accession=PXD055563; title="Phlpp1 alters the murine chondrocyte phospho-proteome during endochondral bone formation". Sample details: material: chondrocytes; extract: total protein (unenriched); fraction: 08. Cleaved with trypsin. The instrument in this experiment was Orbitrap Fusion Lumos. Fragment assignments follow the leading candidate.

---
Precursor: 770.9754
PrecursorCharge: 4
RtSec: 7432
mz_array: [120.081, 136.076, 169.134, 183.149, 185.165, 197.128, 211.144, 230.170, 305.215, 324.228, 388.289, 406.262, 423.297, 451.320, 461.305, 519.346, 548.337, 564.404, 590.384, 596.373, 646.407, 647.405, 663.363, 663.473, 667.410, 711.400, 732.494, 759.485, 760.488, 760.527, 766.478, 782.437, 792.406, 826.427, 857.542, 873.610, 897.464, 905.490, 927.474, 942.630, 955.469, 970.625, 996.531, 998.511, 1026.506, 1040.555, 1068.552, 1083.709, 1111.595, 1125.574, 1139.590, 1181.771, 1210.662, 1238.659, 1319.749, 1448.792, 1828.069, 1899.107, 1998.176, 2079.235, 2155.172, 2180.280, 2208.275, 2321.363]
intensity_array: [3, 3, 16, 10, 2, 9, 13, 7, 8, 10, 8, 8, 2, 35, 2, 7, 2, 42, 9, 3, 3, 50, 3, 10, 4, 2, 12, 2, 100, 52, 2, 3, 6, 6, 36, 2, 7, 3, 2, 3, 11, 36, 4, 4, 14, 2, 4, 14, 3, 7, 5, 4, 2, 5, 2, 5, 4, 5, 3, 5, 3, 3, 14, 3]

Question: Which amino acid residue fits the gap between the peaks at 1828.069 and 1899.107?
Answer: gap=71.038; residue=alanine (A); residue mass=71.037

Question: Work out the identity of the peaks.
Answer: 760.49 b5 | 760.53 y4 | 647.41 b4 | 564.40 y2 | 857.54 b6 | 970.63 b7 | 451.32 y1 | 169.13 int. PV-CO | 1083.71 b8 | 2208.28 b15 | 211.14 int. LP | 732.49 a5 | 324.23 int. LPL | 663.47 y3 | 183.15 int. LP-CO | 590.38 b3 | 197.13 int. PV | 305.22 intact tag | 406.26 b1 | 519.35 b2 | 792.41 int. K[TMTpro]DDE | 826.43 int. YK[TMTpro]DD | 2079.24 b14 | 1899.11 y11 | 667.41 int. AYK[TMTpro] | 1828.07 y10 | 136.08 imm. Y | 663.36 int. K[TMTpro]DD | 2321.36 b16 | 1998.18 y12 | 596.37 int. YK[TMTpro] | 942.63 a7 | 782.44 int. AYK[TMTpro]D | 2180.28 a15 | 711.40 int. YK[TMTpro]D | 423.30 int. PLLV | 766.48 precursor-H2O++++ | 873.61 y5 | 548.34 int. K[TMTpro]D

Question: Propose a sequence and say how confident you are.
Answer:
#1 [TMTpro]-TLAGLPLLVAYK[TMTpro]DDEIPVLK[TMTpro] (prob. 99%)

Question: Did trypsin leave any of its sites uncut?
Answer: 1 altogether: after K12.

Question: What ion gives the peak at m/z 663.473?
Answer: The peak at m/z 663.473 is y3: the last 3 residues (VLK), charge 1+.

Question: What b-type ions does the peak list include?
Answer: b1, b2, b3, b4, b5, b6, b7, b8, b14, b15 and b16.

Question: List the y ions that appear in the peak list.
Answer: y1, y2, y3, y4, y5, y10, y11 and y12.